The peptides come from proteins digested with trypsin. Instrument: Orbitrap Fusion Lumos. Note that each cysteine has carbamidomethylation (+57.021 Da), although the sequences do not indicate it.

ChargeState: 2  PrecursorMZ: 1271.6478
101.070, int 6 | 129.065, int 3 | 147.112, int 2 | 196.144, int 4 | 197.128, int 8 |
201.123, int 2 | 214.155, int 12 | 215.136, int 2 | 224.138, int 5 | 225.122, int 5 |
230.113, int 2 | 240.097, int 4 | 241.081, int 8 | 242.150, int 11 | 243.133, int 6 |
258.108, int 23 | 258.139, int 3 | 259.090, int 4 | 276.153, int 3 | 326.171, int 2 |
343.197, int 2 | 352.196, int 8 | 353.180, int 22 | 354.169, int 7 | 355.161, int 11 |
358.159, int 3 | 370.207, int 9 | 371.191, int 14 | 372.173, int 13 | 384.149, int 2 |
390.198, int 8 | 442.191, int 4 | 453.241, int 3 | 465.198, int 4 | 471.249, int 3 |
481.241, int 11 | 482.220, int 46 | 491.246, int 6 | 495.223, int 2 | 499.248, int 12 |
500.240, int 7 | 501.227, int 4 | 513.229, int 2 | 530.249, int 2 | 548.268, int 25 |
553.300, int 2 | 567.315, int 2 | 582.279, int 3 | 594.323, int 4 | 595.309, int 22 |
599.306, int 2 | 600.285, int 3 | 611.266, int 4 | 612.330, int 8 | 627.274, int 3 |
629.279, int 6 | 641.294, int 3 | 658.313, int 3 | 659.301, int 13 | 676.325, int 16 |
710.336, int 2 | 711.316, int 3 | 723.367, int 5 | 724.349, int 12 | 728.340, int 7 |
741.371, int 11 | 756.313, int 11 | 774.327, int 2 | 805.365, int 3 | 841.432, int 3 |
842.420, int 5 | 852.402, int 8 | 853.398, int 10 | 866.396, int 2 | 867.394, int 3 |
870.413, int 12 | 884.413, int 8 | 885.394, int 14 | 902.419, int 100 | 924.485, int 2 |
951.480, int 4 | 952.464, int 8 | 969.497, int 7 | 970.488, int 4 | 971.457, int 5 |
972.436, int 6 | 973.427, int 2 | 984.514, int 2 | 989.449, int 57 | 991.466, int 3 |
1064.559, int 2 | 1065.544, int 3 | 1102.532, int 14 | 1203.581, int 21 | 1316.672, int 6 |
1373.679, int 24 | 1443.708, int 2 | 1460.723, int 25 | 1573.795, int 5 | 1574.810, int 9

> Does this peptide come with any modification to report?
Nope.

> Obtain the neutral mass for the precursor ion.
2541.281 Da, obtained as 2 × (m/z − 1.00728).

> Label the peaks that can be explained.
{"a1": 101.07, "y1": 147.11, "int(LT-H2O)": 197.13, "int(LS)": 201.12, "a2": 214.16, "int(LT)": 215.14, "b2-H2O": 224.14, "b2-NH3": 225.12, "int(QE-CO)": 230.11, "int(QE-H2O)": 240.10, "int(EE-H2O)": 241.08, "b2": 242.15, "int(EL)": 243.13, "int(QE)": 258.11, "int(EE)": 259.09, "y2": 276.15, "b3-H2O": 352.20, "b3-NH3": 353.18, "int(PEQ)": 355.16, "int(EEV)": 358.16, "b3": 370.21, "int(IQE)": 371.19, "int(ELE)": 372.17, "y3": 390.20, "int(SPEQ)": 442.19, "b4-H2O": 481.24, "b4-NH3": 482.22, "y4": 491.25, "b4": 499.25, "int(PEQGT)": 513.23, "y5-H2O": 530.25, "y5": 548.27, "b5-H2O": 594.32, "b5-NH3": 595.31, "b5": 612.33, "int(PEQGTN)": 627.27, "y6-H2O": 658.31, "y6-NH3": 659.30, "y6": 676.33, "b6-H2O": 723.37, "b6-NH3": 724.35, "b6": 741.37, "y7": 805.37, "a7": 842.42, "b7-H2O": 852.40, "b7-NH3": 853.40, "b7": 870.41, "y8-H2O": 884.41, "y8-NH3": 885.39, "y8": 902.42, "b8-H2O": 951.48, "b8-NH3": 952.46, "b8": 969.50, "y9-H2O": 971.46, "y9-NH3": 972.44, "y9": 989.45, "b9-H2O": 1064.56, "b9-NH3": 1065.54, "y10": 1102.53, "y11": 1203.58, "y12": 1316.67, "y13": 1373.68, "y14-NH3": 1443.71, "y14": 1460.72, "y15": 1573.80, "y15 isotope": 1574.81}

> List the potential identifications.
QIQELEEVLSGLTLSPEQGTNEK
How sure: 0.99
Not ruled out: none

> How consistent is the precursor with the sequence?
From the calculated m/z, 1271.6478, an error of 0.0 ppm follows.

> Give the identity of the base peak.
m/z 902.419 is labelled y8, which refers to the last 8 residues (PEQGTNEK), charge 1+.

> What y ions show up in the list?
y1, y2, y3, y4, y5, y6, y7, y8, y9, y10, y11, y12, y13, y14 and y15.